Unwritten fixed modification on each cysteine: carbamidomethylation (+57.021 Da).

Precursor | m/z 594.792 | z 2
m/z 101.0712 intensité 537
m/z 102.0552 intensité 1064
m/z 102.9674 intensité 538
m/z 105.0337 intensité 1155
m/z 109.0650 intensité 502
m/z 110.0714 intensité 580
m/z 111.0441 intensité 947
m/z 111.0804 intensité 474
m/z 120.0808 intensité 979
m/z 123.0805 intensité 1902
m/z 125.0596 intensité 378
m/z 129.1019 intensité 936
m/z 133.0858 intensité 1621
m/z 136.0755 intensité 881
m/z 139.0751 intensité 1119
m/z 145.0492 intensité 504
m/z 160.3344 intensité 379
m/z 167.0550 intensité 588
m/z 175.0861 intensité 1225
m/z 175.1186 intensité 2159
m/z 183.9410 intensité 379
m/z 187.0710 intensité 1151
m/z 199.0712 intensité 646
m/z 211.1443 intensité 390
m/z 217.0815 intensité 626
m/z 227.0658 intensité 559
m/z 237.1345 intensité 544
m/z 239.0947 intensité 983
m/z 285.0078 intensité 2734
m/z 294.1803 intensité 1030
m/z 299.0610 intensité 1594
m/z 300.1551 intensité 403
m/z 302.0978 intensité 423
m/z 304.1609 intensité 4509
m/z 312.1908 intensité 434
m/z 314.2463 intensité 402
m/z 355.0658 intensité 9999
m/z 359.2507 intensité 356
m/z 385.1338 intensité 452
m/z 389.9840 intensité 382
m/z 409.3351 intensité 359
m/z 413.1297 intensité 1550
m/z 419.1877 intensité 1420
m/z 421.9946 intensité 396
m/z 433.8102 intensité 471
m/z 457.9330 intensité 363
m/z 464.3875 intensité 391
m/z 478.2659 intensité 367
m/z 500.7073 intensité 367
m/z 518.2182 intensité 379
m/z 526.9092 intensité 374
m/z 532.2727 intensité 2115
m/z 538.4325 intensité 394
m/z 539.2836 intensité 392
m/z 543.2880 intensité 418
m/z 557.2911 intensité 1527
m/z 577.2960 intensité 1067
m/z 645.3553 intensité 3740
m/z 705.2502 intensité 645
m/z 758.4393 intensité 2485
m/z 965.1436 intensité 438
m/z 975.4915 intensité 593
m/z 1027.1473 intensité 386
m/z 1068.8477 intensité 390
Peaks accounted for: 175.1186 [y1 +R]; 304.1609 [y2 +E]; 419.1877 [y3 +D]; 532.2727 [y4 +I]; 645.3553 [y5 +I]; 758.4393 [y6 +L]; 302.0978 [b3 +EDG]; 227.0658 [b2-H2O]; 413.1297 [b4-H2O]; 102.0552 [a1]; 217.0815 [a2]; 300.1551 [internal-GEL]
Best hit: EDGELIIDER
Assignment confidence: 99%
Modified residues: none; Elemental formula: C49H81N13O21; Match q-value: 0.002; Observed mass: 1187.569 Da

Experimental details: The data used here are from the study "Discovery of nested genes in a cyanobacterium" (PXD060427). Taxon: Synechocystis sp. PCC 6803. Recorded for this sample: strain: PCC 6803; material: cells; genotype: wild type with plasmid pVZ322S expressing Slr1079-3xFLAG; treatment: bait: Slr1079-3xFLAG; time: 24 h after rhamnose induction; medium: CD medium (high-density cultivation); extract: anti-FLAG co-immunoprecipitation eluate. The peptides result from digestion with trypsin. What were the spectra measured on? Q Exactive HF. Multiply charged fragments may be listed at their singly charged m/z, since the data were charge-deconvoluted.